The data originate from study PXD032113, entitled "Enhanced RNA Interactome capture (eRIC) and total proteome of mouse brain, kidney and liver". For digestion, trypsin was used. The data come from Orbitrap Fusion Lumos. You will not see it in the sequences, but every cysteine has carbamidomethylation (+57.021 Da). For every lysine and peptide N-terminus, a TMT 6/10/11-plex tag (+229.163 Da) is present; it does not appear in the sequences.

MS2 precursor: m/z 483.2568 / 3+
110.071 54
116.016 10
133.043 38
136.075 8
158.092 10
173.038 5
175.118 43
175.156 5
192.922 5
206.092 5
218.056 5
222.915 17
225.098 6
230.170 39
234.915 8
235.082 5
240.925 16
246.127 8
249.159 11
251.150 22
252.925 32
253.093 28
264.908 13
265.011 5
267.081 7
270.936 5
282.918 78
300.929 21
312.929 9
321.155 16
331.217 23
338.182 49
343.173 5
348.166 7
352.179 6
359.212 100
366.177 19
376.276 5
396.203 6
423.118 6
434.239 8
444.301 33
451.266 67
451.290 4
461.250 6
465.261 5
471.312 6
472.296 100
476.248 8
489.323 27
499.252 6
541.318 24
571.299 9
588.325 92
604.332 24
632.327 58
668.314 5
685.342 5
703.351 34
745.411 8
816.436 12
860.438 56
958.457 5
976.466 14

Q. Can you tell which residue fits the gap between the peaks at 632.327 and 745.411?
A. The peaks are 113.084 apart, matching leucine or isoleucine (L/I) with residue mass 113.084.

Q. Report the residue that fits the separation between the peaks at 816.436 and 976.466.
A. Delta = 160.030; match: cysteine (C) with carbamidomethylation (residue mass 160.031).

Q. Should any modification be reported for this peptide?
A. No.

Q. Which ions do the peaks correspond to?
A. [(175.118, "y1 +R"), (338.182, "y2 +Y"), (451.266, "y3 +L"), (588.325, "y4 +H"), (703.351, "y5 +D"), (352.179, "y5++"), (816.436, "y6 +L"), (976.466, "y7 +C"), (359.212, "b1 +E"), (472.296, "b2 +I"), (632.327, "b3 +C"), (745.411, "b4 +L"), (860.438, "b5 +D"), (499.252, "b6++ +H"), (158.092, "y1-NH3"), (321.155, "y2-NH3"), (434.239, "y3-NH3"), (571.299, "y4-NH3"), (685.342, "y5-H2O"), (343.173, "y5-H2O++"), (958.457, "y7-H2O"), (331.217, "a1"), (444.301, "a2"), (604.332, "a3"), (225.098, "DH-CO internal"), (251.150, "HL internal"), (253.093, "DH internal"), (366.177, "LDH internal"), (110.071, "imm(H)"), (133.043, "imm(C(cam))"), (136.075, "imm(Y)"), (230.170, "cleaved tag")]

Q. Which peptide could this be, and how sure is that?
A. EICLDHLYR, probability 0.99

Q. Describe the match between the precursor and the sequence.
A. The error is -0.5 ppm, given a calculated m/z of 483.2570.

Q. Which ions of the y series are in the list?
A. y1, y2, y3, y4, y5, y6 and y7.

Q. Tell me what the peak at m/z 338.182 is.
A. Peak at m/z 338.182, assigned y2: the last 2 residues (YR), charge 1+.

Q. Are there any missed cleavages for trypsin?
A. Count: 0.